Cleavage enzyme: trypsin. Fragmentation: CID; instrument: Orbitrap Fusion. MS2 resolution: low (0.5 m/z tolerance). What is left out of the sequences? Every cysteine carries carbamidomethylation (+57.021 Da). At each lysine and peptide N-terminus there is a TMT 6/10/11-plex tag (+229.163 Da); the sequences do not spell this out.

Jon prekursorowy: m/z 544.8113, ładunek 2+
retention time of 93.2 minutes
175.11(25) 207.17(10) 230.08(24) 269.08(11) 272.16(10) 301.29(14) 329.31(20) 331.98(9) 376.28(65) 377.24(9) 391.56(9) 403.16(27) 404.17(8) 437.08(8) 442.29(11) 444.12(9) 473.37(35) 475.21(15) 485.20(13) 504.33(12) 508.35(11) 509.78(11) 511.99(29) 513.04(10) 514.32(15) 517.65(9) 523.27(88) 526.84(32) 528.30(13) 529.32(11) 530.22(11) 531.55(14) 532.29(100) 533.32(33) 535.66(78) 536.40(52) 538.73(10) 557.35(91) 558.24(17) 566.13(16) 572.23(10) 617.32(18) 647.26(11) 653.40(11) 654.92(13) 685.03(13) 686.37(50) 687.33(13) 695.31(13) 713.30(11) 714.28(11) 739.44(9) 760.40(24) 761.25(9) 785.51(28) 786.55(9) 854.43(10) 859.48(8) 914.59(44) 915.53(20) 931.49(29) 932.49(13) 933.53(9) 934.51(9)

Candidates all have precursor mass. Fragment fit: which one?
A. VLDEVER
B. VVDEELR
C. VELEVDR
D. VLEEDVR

Answer: A
The counts of b and y ions that match are 11 for A, 4 for B, 4 for C and 6 for D.

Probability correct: 0.99
Peaks accounted for: y(4) (532.29), b(3) (557.35), parent-18^2 (535.66), b(4) (686.37), b(6) (914.59), y(4)+i (533.32), b(5) (785.51), y(3) (403.16), y(1) (175.11), y(6) (760.40), b(1) (329.31), b(6)+i (915.53), b(3)+i (558.24), y(4)-18 (514.32), a(1) (301.29), b(4)+i (687.33), b(2) (442.29), y(5) (647.26), b(5)+i (786.55), y(6)+i (761.25), y(3)+i (404.17)